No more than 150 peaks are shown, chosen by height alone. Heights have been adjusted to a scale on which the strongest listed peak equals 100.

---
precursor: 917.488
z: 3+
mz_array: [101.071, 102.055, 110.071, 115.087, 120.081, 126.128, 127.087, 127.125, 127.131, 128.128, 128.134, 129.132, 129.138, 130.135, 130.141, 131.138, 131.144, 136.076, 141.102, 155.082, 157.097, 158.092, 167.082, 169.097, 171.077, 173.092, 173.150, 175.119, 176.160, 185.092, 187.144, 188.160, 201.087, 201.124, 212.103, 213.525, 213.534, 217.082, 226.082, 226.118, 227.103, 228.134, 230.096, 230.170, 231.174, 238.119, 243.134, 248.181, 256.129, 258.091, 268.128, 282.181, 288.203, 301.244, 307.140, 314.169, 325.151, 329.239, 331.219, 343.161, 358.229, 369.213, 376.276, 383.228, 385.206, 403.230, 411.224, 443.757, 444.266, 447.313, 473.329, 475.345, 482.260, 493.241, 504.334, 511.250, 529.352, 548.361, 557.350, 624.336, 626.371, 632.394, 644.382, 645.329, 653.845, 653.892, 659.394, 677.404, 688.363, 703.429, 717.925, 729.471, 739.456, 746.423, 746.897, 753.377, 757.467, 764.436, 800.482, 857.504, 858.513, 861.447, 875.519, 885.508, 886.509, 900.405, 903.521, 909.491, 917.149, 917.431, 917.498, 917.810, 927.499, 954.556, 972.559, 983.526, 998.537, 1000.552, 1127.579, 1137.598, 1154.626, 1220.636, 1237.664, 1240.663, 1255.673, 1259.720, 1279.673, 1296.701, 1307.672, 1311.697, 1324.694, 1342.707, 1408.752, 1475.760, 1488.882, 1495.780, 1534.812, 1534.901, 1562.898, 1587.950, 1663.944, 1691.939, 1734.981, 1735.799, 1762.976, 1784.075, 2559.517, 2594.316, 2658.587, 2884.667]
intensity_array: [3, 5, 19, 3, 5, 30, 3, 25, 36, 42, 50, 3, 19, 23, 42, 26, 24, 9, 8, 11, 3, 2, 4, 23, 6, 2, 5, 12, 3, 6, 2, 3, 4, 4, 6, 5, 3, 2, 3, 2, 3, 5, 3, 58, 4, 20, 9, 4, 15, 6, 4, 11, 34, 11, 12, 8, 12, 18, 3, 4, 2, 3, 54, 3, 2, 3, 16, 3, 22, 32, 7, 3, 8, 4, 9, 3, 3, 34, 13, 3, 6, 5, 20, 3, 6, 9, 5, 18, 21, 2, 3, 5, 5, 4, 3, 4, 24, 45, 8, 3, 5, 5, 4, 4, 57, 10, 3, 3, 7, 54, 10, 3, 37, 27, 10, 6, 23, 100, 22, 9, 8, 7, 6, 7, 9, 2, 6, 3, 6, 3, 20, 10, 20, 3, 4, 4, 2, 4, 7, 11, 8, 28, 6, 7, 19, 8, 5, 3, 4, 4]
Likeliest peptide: (+229.16)-VDISLENPGTSPALEAYSETAK(+229.16) [99%]
PTMs: a TMT 6/10/11-plex tag on the N-terminus and a TMT 6/10/11-plex tag on K22
Chemical formula: C115[13C]8H198N26[15N]2O42
Calculated monoisotopic mass: 2749.4428 Da
Intensity explained: 70%
Backbone bonds with an ion: 20 of 21
Source protein: Integrin alpha-2 (ITGA2, P17301)
Protein positions: 758-779
Protein's organism: Homo sapiens
Identified fragments:
ion	m/z
imm E	102.055
reporter	126.128
internal-PG-CO	127.087
reporter	127.125
reporter	127.131
reporter	128.128
reporter	128.134
reporter	129.132
reporter	129.138
reporter	130.135
reporter	130.141
reporter	131.138
reporter	131.144
imm Y	136.076
internal-PA-CO	141.102
internal-PG	155.082
internal-SP-CO	157.097
internal-SP-H2O	167.082
internal-PA	169.097
internal-TA	173.092
internal-SP	185.092
internal-EA	201.087
internal-IS	201.124
internal-NP	212.103
internal-SE	217.082
intact tag	230.170
intact tag 13C	231.174
internal-PGT-H2O	238.119
internal-LE	243.134
internal-PGT	256.129
internal-PAL	282.181
a1	301.244
internal-ALE	314.169
b1	329.239
internal-PGTS	343.161
internal-SPAL	369.213
y1	376.276
internal-ALEA	385.206
internal-PALE	411.224
b2	444.266
y2	447.313
internal-PALEA	482.260
internal-PGTSPA	511.250
a3	529.352
y3	548.361
b3	557.350
b4-H2O	626.371
b4	644.382
internal-PALEAY	645.329
y4-H2O	659.394
y4	677.404
a5	729.471
b5-H2O	739.456
y5-H2O	746.423
b5	757.467
y5	764.436
a6	858.513
b6	886.509
y6-H2O	909.491
y6	927.499
a7	972.559
b7-NH3	983.526
y7	998.537
b7	1000.552
y8	1127.579
b9-NH3	1137.598
b9	1154.626
b10-H2O	1237.664
y9	1240.663
b10	1255.673
y10	1311.697
b11-H2O	1324.694
b11	1342.707
y11	1408.752
y12	1495.780

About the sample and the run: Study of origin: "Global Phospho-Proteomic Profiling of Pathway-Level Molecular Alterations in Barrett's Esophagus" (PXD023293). Sample organism: Homo sapiens. Experimental condition: material: esophageal biopsy; multiplexed: Barrett's esophagus, paired adjacent normal and non-Barrett's control biopsies. The digestion used trypsin. The measurements were made on Q Exactive HF-X. Where isotope peaks gave a fragment's charge, it was converted to its singly charged m/z.